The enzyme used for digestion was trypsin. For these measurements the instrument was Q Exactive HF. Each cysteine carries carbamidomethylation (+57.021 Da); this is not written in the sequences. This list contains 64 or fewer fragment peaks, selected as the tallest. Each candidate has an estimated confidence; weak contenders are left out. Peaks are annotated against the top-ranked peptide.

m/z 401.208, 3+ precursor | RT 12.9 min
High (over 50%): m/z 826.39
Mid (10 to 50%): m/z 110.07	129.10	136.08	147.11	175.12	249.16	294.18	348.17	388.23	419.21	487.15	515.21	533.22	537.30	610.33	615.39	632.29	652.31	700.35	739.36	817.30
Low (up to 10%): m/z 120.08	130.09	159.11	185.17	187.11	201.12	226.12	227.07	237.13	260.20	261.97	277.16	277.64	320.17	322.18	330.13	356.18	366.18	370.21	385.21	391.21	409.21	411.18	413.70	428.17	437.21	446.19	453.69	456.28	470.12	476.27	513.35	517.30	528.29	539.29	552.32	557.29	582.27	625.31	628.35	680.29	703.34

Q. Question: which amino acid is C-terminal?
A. Residue: lysine (K).

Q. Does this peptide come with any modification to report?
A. No modification to report.

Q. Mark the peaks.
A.
147.11	y1 +K
294.18	y2 +F
409.21	y3 +D
537.30	y4 +K
739.36	y6 +SD
826.39	y7 +S
413.70	y7 2+
277.16	b2 +YL
129.10	y1-H2O
130.09	y1-NH3
249.16	a2
446.19	int SDKD
120.08	imm F
136.08	imm Y

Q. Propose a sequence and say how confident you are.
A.
* YLVSSDKDFK - 99%

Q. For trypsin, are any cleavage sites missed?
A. 1 found, after K7.

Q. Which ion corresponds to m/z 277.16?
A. The signal at m/z 277.16 is annotated b2: the first 2 residues (YL), charge 1+.

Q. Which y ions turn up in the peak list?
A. y1, y2, y3, y4, y6 and y7.